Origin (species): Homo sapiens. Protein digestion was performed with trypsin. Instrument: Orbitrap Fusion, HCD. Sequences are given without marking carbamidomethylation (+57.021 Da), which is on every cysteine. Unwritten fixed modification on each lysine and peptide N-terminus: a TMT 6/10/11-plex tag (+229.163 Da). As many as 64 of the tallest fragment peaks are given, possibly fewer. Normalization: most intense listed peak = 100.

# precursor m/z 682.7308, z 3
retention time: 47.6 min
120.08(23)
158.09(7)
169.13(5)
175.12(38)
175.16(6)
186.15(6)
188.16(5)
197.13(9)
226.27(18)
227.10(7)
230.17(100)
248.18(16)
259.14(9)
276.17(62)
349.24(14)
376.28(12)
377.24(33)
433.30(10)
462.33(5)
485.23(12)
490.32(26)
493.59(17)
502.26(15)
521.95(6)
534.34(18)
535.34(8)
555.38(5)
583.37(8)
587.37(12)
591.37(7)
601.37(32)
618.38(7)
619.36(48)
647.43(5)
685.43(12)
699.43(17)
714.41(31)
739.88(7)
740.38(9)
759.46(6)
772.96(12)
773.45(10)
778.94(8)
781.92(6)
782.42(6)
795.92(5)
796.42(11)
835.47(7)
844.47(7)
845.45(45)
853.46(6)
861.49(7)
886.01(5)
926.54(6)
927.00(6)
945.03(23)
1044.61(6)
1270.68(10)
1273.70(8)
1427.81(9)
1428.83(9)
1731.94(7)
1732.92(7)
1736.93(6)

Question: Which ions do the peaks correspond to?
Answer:
whole tag 230.17
y2 276.17
b3 619.36
y7 845.45
y1 175.12
b1 377.24
b6^2+ 601.37
y10^2+ 714.41
b2 490.32
imm(F) 120.08
b8^2+ 699.43
y4 502.26
a1 349.24
b9^2+ 772.96
y4-NH3 485.23
internal-PV 197.13
y10 1427.81
y2-NH3 259.14
internal-PQK 583.37
y11^2+ 778.94
y12^2+ 835.47
b5 844.47
internal-EP 227.10
a3 591.37
y1-NH3 158.09
b11^2+ 886.01
internal-PV-CO 169.13
a2 462.33

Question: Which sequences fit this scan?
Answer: FIEPQKPVFPETR - confident

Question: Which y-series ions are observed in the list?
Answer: y1, y2, y4, y7, y10, y11 and y12.